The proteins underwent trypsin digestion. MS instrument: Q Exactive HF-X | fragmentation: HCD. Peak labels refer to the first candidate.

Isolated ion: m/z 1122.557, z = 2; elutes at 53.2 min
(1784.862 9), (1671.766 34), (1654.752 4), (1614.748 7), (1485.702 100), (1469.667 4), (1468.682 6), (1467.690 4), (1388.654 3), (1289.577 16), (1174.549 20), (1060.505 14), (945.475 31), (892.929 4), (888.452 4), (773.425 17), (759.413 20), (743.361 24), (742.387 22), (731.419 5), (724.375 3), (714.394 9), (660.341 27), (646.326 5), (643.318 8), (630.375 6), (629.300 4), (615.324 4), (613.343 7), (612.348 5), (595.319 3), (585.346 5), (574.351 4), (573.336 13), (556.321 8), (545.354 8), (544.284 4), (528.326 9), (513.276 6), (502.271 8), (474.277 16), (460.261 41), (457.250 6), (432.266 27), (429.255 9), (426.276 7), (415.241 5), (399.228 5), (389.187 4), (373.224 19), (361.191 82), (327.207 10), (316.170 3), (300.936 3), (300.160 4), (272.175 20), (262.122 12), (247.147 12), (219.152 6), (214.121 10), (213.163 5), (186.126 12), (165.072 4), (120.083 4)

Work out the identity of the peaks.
[(1485.70, "y(14)"), (361.19, "b(3)"), (460.26, "b(4)"), (1671.77, "y(16)"), (945.48, "y(9)"), (660.34, "y(6)"), (432.27, "a(4)"), (743.36, "y(14)(2+)"), (742.39, "b(7)-NH3"), (759.41, "b(7)"), (1174.55, "y(11)"), (272.18, "y(2)"), (373.22, "y(3)"), (773.43, "y(7)"), (1289.58, "y(12)"), (474.28, "internal FNVL"), (1060.51, "y(10)"), (262.12, "internal FN"), (247.15, "b(2)"), (186.13, "internal NV-CO"), (214.12, "internal NV"), (327.21, "internal NVL"), (1784.86, "y(17)"), (556.32, "b(5)-NH3"), (502.27, "y(4)"), (643.32, "y(6)-NH3"), (613.34, "b(6)-NH3"), (1614.75, "y(15)"), (219.15, "a(2)"), (630.38, "b(6)"), (1468.68, "y(14)-NH3"), (399.23, "internal VLGE"), (731.42, "a(7)"), (213.16, "internal VL"), (1467.69, "y(14)-H2O"), (892.93, "y(17)(2+)"), (120.08, "imm(F)"), (888.45, "y(8)"), (300.16, "internal LGE"), (1388.65, "y(13)")]

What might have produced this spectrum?
1. VFNVLGEPVDNN(deam)GDISAETPR | very high